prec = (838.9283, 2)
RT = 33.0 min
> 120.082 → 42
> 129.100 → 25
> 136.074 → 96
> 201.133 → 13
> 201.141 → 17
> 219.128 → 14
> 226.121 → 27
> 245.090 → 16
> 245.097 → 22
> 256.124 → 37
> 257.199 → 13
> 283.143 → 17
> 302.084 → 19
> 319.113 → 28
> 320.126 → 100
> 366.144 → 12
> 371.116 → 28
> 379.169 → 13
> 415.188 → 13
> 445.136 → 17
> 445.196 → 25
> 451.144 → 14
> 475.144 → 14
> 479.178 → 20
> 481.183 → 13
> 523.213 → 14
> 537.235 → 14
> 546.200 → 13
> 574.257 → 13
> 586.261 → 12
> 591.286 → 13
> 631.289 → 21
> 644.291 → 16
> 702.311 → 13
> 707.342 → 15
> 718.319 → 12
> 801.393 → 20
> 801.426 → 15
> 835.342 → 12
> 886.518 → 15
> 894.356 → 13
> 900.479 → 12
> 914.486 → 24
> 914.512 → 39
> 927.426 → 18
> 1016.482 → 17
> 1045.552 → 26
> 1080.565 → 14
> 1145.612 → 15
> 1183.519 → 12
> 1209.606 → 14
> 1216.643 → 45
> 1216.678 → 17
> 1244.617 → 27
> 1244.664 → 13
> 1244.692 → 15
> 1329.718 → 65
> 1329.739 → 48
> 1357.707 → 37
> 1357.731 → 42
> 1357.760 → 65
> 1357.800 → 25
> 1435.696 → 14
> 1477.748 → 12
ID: MRMATPLLMQALPM[+15.9949]G [0.99]
Modified residues: oxidation on M14; Error: +8.3 ppm; Intensity explained: 28%; Bond coverage: 7 of 14; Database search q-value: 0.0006; From protein: HLA class II histocompatibility antigen gamma chain (CD74, P04233); Residues: 107-121; Protein's organism: Homo sapiens; Stretches of unproven order: M1-T5, P6-L7, Q10-A11, P13-M14
Peak labels: 256.12 = y3-64; 320.13 = y3; 574.26 = b5-17; 591.29 = b5; 801.39 = b14^2; 801.43 = b7; 914.49 = b8; 1045.55 = b9; 1216.64 = a11; 1244.62 = b11; 1329.72 = a12; 1357.71 = b12

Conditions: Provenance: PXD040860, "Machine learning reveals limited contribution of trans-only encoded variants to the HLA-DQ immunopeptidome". Material from Homo sapiens was analysed. Sample conditions: run type: fraction series; strain: IHW09023; material: HLA-homozygous B lymphoblastoid cells; medium: RPMI with 15% fetal bovine serum and sodium pyruvate; extract: HLA-DQ-bound peptides (SPVL3 antibody affinity eluate); fraction: RP-HPLC fraction 26. No protease was used to prepare these peptides. Spectra from TripleTOF 5600.